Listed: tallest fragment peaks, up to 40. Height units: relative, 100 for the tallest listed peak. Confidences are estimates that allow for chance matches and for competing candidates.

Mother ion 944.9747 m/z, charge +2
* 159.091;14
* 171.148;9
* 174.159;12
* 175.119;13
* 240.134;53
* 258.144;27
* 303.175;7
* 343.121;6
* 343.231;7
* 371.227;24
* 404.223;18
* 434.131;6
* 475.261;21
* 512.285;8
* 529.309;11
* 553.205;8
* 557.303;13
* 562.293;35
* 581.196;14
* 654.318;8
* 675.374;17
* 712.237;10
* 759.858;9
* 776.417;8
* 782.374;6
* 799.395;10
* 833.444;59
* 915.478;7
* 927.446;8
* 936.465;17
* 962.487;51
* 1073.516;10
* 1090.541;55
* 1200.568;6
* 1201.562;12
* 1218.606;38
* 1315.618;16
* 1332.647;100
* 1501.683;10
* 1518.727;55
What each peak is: y1 +R 175.12, y2 +Q 303.18, y3 +T 404.22, y4 +A 475.26, y5 +S 562.29, y6 +L 675.37, y7 +T 776.42, y8 +G 833.44, y9 +E 962.49, y10 +Q 1090.54, y11 +Q 1218.61, y12 +N 1332.65, y13 +W 1518.73, y13^2 759.86, b3 +GSL 258.14, b4 +L 371.23, b5 +W 557.30, b7 +NQ 799.40, y10-NH3 1073.52, y11-NH3 1201.56, y12-NH3 1315.62, y13-NH3 1501.68, b3-H2O 240.13, b6-NH3 654.32, b7-NH3 782.37, a4 343.23, a5 529.31, precursor-NH3^2 936.47, imm. W 159.09
Leading candidate: GSLLWNQQEGTLSATQR (0.99)
PTMs: none; Calculated mass: 1887.9439 Da; Mass error: -4.8 ppm; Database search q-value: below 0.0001; Precursor neutral mass: 1887.935 Da; Residues the ladder does not order: G1-L3

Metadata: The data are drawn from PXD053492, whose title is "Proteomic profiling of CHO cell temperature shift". In terms of species, the sample is from Cricetulus griseus. Cells were lysed in RIPA buffer with sonication, then digested with trypsin by semi-automated SP3. Peptides were separated by nano C18 reversed-phase LC with a 150 min gradient and analysed by Orbitrap DDA (top 20 HCD) in positive mode. Sample details: strain: CHO-K1 (monoclonal antibody producing); material: cells; medium: SFM-II; treatment: 37 °C (no shift). enzyme=trypsin. Spectra from Orbitrap Eclipse, fragmentation method HCD.